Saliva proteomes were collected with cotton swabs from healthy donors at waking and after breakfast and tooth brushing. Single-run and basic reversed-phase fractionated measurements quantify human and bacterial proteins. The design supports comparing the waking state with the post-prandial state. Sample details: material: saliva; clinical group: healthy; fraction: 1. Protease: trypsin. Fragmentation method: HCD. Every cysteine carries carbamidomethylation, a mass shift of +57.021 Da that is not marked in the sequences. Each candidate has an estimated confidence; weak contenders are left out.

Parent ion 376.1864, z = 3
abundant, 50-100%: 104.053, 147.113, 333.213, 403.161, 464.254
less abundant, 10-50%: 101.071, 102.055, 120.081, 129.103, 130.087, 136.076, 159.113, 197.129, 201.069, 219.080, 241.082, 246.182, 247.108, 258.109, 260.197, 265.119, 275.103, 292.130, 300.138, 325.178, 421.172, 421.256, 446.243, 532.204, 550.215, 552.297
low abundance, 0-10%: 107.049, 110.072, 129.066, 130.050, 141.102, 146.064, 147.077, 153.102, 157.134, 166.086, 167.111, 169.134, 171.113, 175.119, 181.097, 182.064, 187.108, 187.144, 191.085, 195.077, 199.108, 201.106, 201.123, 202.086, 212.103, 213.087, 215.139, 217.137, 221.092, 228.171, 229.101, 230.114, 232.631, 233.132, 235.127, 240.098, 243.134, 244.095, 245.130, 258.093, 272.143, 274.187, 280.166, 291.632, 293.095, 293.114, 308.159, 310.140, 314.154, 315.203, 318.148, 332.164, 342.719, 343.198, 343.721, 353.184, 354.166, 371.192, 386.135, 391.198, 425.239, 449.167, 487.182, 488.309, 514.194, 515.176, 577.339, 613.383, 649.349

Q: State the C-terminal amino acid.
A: K = lysine.

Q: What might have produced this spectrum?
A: EYQELMSVK [0.99]

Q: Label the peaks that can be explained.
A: 147.113 = y1, 246.182 = y2, 333.213 = y3, 167.111 = y3 2+, 464.254 = y4, 232.631 = y4 2+, 577.339 = y5, 293.114 = b2, 421.172 = b3, 550.215 = b4, 129.103 = y1-H2O, 130.087 = y1-NH3, 228.171 = y2-H2O, 315.203 = y3-H2O, 446.243 = y4-H2O, 280.166 = y5-H2O 2+, 275.103 = b2-H2O, 403.161 = b3-H2O, 532.204 = b4-H2O, 102.055 = a1, 265.119 = a2, 159.113 = internal-SV-CO, 187.108 = internal-SV, 191.085 = internal-MS-CO, 201.069 = internal-MS-H2O, 215.139 = internal-EL-CO, 217.137 = internal-LM-CO, 219.080 = internal-MS, 230.114 = internal-QE-CO, 240.098 = internal-QE-H2O, 243.134 = internal-EL, 245.130 = internal-LM, 258.109 = internal-QE, 292.130 = internal-YQ, 300.138 = internal-MSV-H2O, 314.154 = internal-LMS-H2O, 318.148 = internal-MSV, 332.164 = internal-LMS, 353.184 = internal-QEL-H2O, 371.192 = internal-QEL, 101.071 = imm(Q), 104.053 = imm(M), 136.076 = imm(Y)

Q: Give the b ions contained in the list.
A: b2, b3 and b4.

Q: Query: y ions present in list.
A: y1, y2, y3, y4 and y5.

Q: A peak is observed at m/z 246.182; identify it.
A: At m/z 246.182 the ion is y2, which denotes the last 2 residues (VK), charge 1+.

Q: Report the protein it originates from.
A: Keratin, type II cytoskeletal 7 (KRT7, P08729), residues 374 to 382 (not unique: other genes encoding it, 1).